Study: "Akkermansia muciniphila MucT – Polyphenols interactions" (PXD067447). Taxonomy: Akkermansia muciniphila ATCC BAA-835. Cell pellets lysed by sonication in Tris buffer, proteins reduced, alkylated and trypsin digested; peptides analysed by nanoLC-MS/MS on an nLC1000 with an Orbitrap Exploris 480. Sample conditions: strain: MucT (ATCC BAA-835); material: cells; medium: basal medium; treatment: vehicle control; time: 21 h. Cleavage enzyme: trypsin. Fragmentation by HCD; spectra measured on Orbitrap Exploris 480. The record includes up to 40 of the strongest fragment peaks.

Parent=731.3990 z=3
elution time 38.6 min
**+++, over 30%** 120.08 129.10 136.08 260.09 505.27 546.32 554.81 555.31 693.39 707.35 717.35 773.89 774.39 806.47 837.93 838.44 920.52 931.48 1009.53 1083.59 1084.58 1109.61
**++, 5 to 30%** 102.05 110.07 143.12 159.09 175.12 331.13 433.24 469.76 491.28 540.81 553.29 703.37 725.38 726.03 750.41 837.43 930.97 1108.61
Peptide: LGDKRPAAEAVYNLFINATK isolated at M+1
How sure: highly likely, 85%
Chemical formula: C99H159N27O29
Matched intensity: 51%
Species: Akkermansia muciniphila
Observed mass: 2191.175 Da (M+1 peak)
Fragment annotation:
m/z 102.05: E immonium
m/z 120.08: F immonium
m/z 129.10: y1-H2O
m/z 136.08: Y immonium
m/z 143.12: a2
m/z 433.24: y4
m/z 469.76: b9++
m/z 505.27: b10++
m/z 546.32: y5
m/z 554.81: b11++
m/z 555.31: b11++ 13C
m/z 693.39: y6
m/z 725.38: prec-NH3+++
m/z 806.47: y7
m/z 920.52: y8
m/z 1009.53: b10
m/z 1083.59: y9
m/z 1084.58: y9 13C
m/z 1108.61: b11
m/z 1109.61: b11 13C